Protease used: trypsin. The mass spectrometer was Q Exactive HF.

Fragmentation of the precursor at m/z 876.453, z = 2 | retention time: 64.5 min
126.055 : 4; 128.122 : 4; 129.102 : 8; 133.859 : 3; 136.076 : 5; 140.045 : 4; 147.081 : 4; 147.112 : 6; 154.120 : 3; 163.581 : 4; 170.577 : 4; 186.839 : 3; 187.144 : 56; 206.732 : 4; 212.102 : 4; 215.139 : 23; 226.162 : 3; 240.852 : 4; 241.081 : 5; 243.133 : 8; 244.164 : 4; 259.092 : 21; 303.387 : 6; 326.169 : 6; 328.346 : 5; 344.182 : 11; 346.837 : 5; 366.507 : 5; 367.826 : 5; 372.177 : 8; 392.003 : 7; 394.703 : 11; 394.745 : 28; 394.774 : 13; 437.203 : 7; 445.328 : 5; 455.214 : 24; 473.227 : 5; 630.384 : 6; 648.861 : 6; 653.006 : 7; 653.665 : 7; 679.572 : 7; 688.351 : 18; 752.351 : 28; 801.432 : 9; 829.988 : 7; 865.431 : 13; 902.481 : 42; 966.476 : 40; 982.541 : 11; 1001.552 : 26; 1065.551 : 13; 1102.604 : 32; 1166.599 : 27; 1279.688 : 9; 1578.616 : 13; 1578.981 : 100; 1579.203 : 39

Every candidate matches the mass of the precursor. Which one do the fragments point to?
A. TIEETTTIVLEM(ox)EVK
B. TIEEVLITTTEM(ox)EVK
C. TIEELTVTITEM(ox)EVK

Candidate C.

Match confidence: firm
Annotation:
147.112: y1
752.351: y6
865.431: y7
966.476: y8
1065.551: y9
1166.599: y10
1279.688: y11
215.139: b2
344.182: b3
473.227: b4
129.102: y1-H2O
688.351: y6-CH4SO
801.432: y7-CH4SO
902.481: y8-CH4SO
1001.552: y9-CH4SO
1102.604: y10-CH4SO
326.169: b3-H2O
455.214: b4-H2O
982.541: b9-H2O
187.144: a2
372.177: int IEE